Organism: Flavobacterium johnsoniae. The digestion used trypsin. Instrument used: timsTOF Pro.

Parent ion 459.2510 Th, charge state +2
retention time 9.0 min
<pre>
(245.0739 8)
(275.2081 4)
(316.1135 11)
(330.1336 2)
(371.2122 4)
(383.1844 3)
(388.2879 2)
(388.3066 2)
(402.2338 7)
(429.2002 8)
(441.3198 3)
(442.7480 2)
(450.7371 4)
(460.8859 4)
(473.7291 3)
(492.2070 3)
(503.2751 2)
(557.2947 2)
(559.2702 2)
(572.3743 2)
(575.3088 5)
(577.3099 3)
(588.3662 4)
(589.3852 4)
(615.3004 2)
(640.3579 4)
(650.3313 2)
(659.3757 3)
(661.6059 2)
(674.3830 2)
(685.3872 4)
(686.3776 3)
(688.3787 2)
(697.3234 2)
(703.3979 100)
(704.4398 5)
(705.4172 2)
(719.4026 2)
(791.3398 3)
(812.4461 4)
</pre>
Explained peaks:
ion	m/z
y6+	588.3662
y7+	703.3979
b3+	330.1336
b4+	429.2002
y7-H2O+	685.3872
y7-NH3+	686.3776
p-NH3++	450.7371
Candidate: DVDVALASK - strong
Modifications: none; Formula: C39H68N10O15; Monoisotopic mass: 916.4866 Da; Matched intensity: 54%; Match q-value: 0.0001; Protein's organism: Flavobacterium johnsoniae; Order not shown by the fragments: D1-V2, A5-K9